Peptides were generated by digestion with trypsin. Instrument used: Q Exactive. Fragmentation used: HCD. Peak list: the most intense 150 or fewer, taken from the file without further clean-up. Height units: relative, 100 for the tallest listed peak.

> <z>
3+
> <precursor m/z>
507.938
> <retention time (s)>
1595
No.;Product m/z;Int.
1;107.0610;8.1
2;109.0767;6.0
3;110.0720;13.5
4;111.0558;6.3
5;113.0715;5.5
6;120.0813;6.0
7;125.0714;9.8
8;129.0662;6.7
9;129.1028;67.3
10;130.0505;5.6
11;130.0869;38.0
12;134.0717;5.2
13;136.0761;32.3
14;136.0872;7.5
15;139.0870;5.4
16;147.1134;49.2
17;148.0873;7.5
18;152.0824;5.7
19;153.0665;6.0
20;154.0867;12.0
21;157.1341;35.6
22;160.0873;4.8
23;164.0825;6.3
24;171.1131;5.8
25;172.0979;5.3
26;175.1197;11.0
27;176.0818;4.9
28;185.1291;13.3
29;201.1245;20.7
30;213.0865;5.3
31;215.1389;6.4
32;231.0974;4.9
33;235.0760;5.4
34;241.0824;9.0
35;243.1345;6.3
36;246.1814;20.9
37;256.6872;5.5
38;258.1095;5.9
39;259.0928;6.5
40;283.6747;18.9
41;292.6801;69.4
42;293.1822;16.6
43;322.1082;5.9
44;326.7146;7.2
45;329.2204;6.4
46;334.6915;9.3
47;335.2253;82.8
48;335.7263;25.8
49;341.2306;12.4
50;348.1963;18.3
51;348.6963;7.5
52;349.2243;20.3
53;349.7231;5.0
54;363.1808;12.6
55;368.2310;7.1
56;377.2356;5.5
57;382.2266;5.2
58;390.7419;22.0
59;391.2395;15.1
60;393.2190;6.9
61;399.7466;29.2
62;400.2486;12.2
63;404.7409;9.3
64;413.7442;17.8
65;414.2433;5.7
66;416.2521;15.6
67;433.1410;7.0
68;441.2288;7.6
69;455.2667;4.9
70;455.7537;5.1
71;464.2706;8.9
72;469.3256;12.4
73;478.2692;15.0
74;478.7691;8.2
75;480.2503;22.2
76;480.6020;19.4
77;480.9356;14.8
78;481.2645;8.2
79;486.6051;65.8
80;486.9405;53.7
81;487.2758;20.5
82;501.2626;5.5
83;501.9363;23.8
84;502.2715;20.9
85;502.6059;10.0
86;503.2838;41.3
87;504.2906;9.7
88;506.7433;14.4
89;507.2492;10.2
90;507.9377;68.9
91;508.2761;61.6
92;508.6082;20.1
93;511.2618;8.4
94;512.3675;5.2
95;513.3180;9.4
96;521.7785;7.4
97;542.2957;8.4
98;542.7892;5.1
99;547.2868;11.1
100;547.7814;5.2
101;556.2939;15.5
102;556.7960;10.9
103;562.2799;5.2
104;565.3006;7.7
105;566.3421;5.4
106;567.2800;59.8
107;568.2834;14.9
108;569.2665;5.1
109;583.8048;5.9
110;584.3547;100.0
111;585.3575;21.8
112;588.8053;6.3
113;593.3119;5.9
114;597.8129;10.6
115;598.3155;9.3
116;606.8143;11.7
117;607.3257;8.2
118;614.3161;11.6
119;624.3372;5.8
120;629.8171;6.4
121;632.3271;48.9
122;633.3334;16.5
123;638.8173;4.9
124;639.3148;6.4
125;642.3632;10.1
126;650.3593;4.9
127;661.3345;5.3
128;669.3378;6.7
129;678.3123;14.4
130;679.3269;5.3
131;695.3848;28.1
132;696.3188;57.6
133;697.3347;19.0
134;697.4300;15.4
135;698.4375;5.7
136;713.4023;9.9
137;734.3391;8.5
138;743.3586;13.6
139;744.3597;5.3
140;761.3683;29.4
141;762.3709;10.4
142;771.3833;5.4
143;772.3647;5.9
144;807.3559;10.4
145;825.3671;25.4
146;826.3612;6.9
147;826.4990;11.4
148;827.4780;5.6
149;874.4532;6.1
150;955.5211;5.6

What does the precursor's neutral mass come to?
Using (m/z − 1.00728) × 3, the mass is 1520.792 Da.

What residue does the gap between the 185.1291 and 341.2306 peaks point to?
That is a gap of 156.1015, so it matches arginine (R) (residue mass 156.1011).

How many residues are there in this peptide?
Residue count: 13.

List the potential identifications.
ALRKDIEESSM[Oxidation]VK (99%)

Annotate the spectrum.
y1-H2O = 129.1028, y1-NH3 = 130.0869, y1 = 147.1134, a2 = 157.1341, b2 = 185.1291, internal-IE-CO = 215.1389, internal-EE-CO = 231.0974, internal-SM[Oxidation] = 235.0760, internal-EE-H2O = 241.0824, internal-IE = 243.1345, y2 = 246.1814, internal-EE = 259.0928, b5-H2O^2 = 283.6747, b5^2 = 292.6801, b5^2 13C = 293.1822, internal-SSM[Oxidation] = 322.1082, y3-CH4SO = 329.2204, b3 = 341.2306, b6^2 = 349.2243, b6^2 13C = 349.7231, y3 = 393.2190, b7-H2O^2 = 404.7409, b7^2 = 413.7442, b7^2 13C = 414.2433, y4-CH4SO = 416.2521, b4 = 469.3256, b8^2 = 478.2692, b8^2 13C = 478.7691, y4 = 480.2503, precursor-CH4SO^3 = 486.6051, precursor-CH4SO^3 13C = 486.9405, precursor-CH4SO^3 13C2 = 487.2758, precursor-H2O^3 = 501.9363, precursor-H2O^3 13C = 502.2715, precursor-H2O^3 13C2 = 502.6059, y5-CH4SO = 503.2838, y5-CH4SO 13C = 504.2906, precursor^3 = 507.9377, precursor^3 13C = 508.2761, precursor^3 13C2 = 508.6082, internal-LRKD = 513.3180, b9^2 = 521.7785, b10-H2O^2 = 556.2939, b10-H2O^2 13C = 556.7960, b10^2 = 565.3006, b5-H2O = 566.3421, y5 = 567.2800, y5 13C = 568.2834, b5 = 584.3547, b5 13C = 585.3575, b11-H2O^2 = 629.8171, y6-CH4SO = 632.3271, y6-CH4SO 13C = 633.3334, b11^2 = 638.8173, b11^2 13C = 639.3148, y11^2 = 669.3378, y6-H2O = 678.3123, y6 = 696.3188, b6 = 697.4300, b6 13C = 698.4375, y7-CH4SO = 761.3683, y7-CH4SO 13C = 762.3709, y7-H2O = 807.3559, y7 = 825.3671, y8-CH4SO = 874.4532, b8 = 955.5211

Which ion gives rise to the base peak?
The peak at m/z 584.3547 is b5: the first 5 residues (ALRKD), charge 1+.

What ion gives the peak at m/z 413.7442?
The peak at m/z 413.7442 comes from b7^2, that is, the first 7 residues (ALRKDIE), charge 2+.